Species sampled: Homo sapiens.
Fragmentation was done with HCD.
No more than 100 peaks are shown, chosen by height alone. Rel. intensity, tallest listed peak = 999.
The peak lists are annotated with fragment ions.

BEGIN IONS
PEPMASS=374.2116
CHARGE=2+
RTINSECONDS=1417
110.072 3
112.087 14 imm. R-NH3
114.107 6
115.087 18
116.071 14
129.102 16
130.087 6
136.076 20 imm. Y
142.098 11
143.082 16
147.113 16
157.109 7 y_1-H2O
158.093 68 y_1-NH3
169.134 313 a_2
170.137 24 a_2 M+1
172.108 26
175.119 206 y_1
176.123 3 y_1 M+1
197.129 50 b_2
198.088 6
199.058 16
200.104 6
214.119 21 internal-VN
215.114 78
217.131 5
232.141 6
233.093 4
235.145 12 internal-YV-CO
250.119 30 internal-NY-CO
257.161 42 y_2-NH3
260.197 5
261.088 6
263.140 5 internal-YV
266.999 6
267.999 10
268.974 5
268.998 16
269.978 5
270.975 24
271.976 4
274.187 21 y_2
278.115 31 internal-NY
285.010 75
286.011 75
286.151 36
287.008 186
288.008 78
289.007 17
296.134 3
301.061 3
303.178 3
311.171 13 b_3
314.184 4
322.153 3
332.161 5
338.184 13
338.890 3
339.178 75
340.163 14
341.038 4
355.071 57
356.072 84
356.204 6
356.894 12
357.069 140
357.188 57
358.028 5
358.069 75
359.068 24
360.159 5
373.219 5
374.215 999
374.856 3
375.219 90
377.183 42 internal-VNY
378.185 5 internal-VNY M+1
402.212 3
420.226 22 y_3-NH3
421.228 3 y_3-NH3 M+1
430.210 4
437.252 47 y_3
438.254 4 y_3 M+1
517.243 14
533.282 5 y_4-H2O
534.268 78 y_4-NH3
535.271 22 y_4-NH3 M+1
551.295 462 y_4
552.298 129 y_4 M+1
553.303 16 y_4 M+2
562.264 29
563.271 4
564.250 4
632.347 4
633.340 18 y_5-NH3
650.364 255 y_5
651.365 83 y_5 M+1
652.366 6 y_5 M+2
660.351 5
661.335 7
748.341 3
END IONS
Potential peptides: {"PVNYVR": "99%"}
Formula: C34H54N10O9
Theoretical neutral mass: 746.4075 Da
Precursor error: +1.5 ppm
Explained intensity: 45%
Species: Homo sapiens